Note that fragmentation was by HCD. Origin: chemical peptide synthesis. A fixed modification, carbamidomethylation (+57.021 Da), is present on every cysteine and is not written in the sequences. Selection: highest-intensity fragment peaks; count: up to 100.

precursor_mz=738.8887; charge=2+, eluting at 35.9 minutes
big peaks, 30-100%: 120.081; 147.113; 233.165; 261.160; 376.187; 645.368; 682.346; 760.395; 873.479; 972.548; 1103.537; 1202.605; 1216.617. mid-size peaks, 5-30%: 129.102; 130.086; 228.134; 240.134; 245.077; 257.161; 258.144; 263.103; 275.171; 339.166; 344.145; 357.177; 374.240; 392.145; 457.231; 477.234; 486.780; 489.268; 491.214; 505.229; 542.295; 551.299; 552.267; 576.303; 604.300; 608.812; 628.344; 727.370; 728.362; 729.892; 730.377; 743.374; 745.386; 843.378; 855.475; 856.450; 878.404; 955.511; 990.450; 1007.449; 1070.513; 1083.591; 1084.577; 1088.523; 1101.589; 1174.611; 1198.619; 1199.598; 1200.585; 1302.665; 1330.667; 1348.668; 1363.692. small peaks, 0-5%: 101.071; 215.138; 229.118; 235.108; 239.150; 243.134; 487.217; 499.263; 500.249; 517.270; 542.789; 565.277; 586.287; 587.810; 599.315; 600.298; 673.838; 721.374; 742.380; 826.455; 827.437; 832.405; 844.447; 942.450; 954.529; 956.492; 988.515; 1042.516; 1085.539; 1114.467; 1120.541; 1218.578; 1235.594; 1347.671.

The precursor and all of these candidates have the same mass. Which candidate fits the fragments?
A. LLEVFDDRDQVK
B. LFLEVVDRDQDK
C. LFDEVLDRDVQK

LFDEVLDRDVQK, candidate C. The matched b and y ions number 12 for A, 13 for B and 25 for C.

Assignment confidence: 99%
Fragment assignments: imm(Q) (101.071); imm(F) (120.081); y1-H2O+ (129.102); y1-NH3+ (130.086); y1+ (147.113); int. VQ (228.134); int. EV (229.118); a2+ (233.165); int. FD-CO (235.108); int. DE (245.077); y2-H2O+ (257.161); y2-NH3+ (258.144); b2+ (261.160); int. FD (263.103); y2+ (275.171); int. DEV (344.145); y3+ (374.240); b3+ (376.187); int. FDE (392.145); int. DEVL (457.231); a4+ (477.234); y8++ (486.780); b4-H2O+ (487.217); y4+ (489.268); int. FDEV (491.214); int. RDVQ (499.263); int. LDRD (500.249); b4+ (505.229); y9-H2O++ (542.295); y9-NH3++ (542.789); y9++ (551.299); b9++ (552.267); a5+ (576.303); b5-H2O+ (586.287); y10-NH3++ (600.298); b5+ (604.300); y10++ (608.812); y5-NH3+ (628.344); y5+ (645.368); y11-NH3++ (673.838); y11++ (682.346); precursor-NH3++ (730.377); y6-H2O+ (742.380); y6-NH3+ (743.374); y6+ (760.395); b7+ (832.405); y7-H2O+ (855.475); y7-NH3+ (856.450); y7+ (873.479); y8-H2O+ (954.529); y8+ (972.548); b8+ (988.515); y9+ (1101.589); b9+ (1103.537); a10+ (1174.611); y10-NH3+ (1199.598); b10+ (1202.605); y10+ (1216.617); a11+ (1302.665); b11+ (1330.667); y11+ (1363.692)